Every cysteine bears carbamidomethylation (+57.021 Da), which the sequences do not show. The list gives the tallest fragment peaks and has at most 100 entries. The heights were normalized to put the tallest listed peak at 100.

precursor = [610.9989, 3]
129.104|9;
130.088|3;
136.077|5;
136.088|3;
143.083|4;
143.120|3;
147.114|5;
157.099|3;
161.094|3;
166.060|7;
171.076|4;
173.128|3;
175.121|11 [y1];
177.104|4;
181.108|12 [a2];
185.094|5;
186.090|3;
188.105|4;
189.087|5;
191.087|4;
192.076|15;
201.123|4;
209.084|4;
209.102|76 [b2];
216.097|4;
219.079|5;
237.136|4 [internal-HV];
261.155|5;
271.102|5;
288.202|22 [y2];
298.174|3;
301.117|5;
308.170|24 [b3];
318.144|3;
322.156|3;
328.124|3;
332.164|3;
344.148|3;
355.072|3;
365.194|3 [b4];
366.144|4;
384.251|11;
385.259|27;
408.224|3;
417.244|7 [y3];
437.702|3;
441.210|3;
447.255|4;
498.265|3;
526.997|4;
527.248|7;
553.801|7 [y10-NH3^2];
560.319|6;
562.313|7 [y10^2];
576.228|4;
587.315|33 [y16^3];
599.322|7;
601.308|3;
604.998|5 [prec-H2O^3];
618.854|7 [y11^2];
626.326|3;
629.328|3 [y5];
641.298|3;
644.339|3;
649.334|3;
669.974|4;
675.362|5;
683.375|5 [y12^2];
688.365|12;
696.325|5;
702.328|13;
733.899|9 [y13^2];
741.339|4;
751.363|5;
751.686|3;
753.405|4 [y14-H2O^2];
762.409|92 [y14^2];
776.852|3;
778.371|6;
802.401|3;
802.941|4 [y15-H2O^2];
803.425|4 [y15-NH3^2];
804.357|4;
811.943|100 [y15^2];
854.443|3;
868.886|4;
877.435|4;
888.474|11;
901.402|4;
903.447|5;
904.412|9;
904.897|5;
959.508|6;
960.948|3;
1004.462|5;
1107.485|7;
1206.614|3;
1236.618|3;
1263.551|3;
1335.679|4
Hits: {"AHVGTEIGPIARPDEIR": "99%"}
PTMs: none; Elemental formula: C79H131N25O25; Theoretical neutral mass: 1829.9748 Da; Error: +0.0 ppm; Bonds covered: 11 of 16; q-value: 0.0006
Another precursor seems to contribute: M(+15.99)AIDEINAAGGVEVDGKK (3+, m/z 611.64): 219.079 b2; 332.164 b3; 447.255 y4; 576.228 b5; 675.362 y6; 888.474 y9; 959.508 y10

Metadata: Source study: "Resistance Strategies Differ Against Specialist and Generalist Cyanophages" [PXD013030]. Recorded for this sample: organism: Synechococcus; treatment: cyanophage infection. Protein cleavage by trypsin. Acquisition details: instrument Q Exactive, fragmentation HCD.